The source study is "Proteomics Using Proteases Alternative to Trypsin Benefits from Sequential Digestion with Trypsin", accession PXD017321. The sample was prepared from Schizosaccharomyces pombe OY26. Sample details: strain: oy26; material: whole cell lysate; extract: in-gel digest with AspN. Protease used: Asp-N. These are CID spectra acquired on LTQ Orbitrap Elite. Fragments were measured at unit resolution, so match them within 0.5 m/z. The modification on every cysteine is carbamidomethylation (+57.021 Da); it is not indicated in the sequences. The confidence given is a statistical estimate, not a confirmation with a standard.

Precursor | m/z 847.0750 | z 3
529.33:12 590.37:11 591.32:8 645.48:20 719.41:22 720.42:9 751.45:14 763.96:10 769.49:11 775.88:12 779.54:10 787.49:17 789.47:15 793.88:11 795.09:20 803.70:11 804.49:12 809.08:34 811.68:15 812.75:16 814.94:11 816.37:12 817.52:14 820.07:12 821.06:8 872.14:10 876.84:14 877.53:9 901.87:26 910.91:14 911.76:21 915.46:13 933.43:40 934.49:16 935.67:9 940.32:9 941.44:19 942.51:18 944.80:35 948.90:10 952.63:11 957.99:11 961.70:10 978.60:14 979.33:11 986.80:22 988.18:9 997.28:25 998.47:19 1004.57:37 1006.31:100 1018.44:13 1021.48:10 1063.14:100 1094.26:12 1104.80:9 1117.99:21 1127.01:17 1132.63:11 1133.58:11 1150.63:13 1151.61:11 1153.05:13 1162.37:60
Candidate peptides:
- DTAKIEESFEQEKAVDETGVDAK | 99%
Modified residues: none | Chemical formula: C107H171N27O44 | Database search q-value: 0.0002 | Protein's organism: Schizosaccharomyces pombe | Observed mass: 2538.203 Da | Order not shown by the fragments: A3-I5, S8-F9, Q11-E12, V15-D16, T18-K23
Ions assigned: 1006.31 [y18²⁺]; 1162.37 [y21²⁺]; 933.43 [y9]; 1004.57 [y10]; 809.08 [y22³⁺]; 719.41 [y7]; 941.44 [y17²⁺]; 787.49 [b7]; 934.49 [y9+i]; 910.91 [b16²⁺]; 1150.63 [b10]; 529.33 [b5]; 1132.63 [y11]; 1151.61 [b10+i]; 590.37 [y6]; 1021.48 [b9]; 720.42 [y7+i]